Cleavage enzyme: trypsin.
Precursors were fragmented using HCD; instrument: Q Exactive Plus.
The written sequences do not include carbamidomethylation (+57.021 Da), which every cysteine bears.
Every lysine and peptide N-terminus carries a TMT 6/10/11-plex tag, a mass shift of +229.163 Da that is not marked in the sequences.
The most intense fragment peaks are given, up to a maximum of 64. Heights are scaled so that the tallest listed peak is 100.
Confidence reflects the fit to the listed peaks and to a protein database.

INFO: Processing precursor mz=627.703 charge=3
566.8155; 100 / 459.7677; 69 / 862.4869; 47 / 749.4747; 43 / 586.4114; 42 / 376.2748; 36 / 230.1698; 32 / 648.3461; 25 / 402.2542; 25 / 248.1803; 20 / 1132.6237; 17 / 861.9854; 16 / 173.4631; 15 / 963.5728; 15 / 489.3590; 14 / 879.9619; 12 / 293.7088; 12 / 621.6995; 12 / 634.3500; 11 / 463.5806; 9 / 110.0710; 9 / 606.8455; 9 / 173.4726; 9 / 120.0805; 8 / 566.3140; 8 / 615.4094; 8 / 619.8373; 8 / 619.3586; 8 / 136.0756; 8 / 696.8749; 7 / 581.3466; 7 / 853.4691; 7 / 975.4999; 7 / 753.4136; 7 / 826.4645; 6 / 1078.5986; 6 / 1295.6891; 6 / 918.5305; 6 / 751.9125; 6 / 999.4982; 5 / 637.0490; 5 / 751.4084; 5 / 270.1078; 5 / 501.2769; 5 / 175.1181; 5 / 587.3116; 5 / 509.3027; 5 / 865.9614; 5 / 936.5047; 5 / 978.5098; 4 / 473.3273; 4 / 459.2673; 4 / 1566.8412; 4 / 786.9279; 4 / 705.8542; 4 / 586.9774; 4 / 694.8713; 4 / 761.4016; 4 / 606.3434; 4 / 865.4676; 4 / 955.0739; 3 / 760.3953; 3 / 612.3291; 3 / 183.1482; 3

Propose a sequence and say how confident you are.
1) TKDDVDYPIK (99%)

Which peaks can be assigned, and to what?
136.0756,immonium Y
230.1698,cleaved tag
293.7088,y3 2+
376.2748,y1
402.2542,b3 2+
459.7677,b4 2+
489.3590,y2
509.3027,b5 2+
566.8155,b6 2+
586.4114,y3
621.6995,prec-H2O 3+
648.3461,b7 2+
696.8749,b8 2+
749.4747,y4
753.4136,b9 2+
918.5305,b4
963.5728,y6
1078.5986,y7
1132.6237,b6
1295.6891,b7

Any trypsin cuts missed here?
1 missed, following K2.

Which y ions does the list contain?
y1, y2, y3, y4, y6 and y7.

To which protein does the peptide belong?
Pyruvate kinase (CTHT_0017880, G0S2N6, Chaetomium thermophilum), residues 108 to 117.

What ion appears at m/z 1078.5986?
m/z 1078.5986: y7, the last 7 residues (DVDYPIK), charge 1+.